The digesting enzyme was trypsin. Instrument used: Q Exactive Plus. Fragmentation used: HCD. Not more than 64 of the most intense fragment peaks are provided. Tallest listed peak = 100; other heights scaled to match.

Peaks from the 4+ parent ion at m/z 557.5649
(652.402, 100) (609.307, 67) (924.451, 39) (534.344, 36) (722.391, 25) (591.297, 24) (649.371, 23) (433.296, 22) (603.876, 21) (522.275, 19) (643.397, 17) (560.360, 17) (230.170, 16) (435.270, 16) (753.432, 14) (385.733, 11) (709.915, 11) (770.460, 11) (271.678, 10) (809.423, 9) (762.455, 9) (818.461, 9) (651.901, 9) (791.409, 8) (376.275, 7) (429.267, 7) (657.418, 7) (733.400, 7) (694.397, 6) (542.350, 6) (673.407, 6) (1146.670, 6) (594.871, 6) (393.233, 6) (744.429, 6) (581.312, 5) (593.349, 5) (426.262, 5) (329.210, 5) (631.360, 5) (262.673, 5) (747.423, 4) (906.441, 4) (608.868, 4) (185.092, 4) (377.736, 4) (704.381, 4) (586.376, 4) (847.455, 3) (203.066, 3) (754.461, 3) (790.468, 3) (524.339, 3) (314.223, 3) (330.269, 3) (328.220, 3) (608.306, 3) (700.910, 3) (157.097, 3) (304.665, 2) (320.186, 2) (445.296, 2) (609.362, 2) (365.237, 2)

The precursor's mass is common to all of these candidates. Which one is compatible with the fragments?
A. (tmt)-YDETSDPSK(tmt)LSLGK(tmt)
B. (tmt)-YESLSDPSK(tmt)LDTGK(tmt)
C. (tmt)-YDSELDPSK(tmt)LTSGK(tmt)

Option B.

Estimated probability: 0.99
Peak labels:
- 376.275: y1
- 433.296: y2
- 534.344: y3
- 649.371: y4
- 762.455: y5
- 560.360: y6^2+
- 603.876: y7^2+
- 652.402: y8^2+
- 435.270: y8^3+
- 709.915: y9^2+
- 753.432: y10^2+
- 393.233: b1
- 522.275: b2
- 609.307: b3
- 722.391: b4
- 809.423: b5
- 924.451: b6
- 733.400: b9^2+
- 847.455: b11^2+
- 631.360: y4-H2O
- 594.871: y7-H2O^2+
- 643.397: y8-H2O^2+
- 700.910: y9-H2O^2+
- 744.429: y10-H2O^2+
- 591.297: b3-H2O
- 704.381: b4-H2O
- 791.409: b5-H2O
- 906.441: b6-H2O
- 365.237: a1
- 581.312: a3
- 694.397: a4
- 157.097: int. PS-CO
- 185.092: int. PS
- 203.066: int. SD
- 445.296: int. SK(tmt)
- 524.339: int. PSK(tmt)-H2O
- 542.350: int. PSK(tmt)
- 586.376: int. K(tmt)LD
- 673.407: int. SK(tmt)LD
- 770.460: int. PSK(tmt)LD
- 230.170: tag ion
Probably co-isolated: (tmt)-SYLPGAPPPPSK(tmt) [z=3] - b3 593.349, b5 747.423, y5 754.461, b6 818.461